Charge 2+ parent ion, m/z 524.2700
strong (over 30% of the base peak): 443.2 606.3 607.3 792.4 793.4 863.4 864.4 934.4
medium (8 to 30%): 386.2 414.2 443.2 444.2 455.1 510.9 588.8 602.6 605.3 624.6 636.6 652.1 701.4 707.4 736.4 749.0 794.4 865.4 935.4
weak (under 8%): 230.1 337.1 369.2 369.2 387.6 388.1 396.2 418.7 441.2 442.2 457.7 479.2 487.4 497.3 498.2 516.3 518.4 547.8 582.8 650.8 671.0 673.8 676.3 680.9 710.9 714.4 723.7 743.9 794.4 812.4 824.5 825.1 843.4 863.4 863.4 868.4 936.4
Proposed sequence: LAAWYGPNR
Conf.: secure
Other possibilities: none in contention
Mods: none
Molecular formula: C49H70N14O12
Calculated mass: 1046.5298 Da
Neutral mass: 1046.525 Da
Fragment annotation: 369.2 (y3-NH3), 386.2 (y3), 414.2 (a4), 442.2 (b4), 443.2 (y4), 605.3 (b5), 606.3 (y5), 792.4 (y6), 863.4 (y7), 934.4 (y8)

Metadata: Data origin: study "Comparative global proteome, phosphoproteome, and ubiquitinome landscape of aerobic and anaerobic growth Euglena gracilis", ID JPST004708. The biological material was derived from Euglena gracilis. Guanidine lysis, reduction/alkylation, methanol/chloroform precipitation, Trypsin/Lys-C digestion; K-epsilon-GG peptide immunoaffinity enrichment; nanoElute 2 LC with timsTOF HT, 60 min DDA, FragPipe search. The digestion used trypsin. Low-resolution MS/MS; allow 0.5 m/z on fragment masses.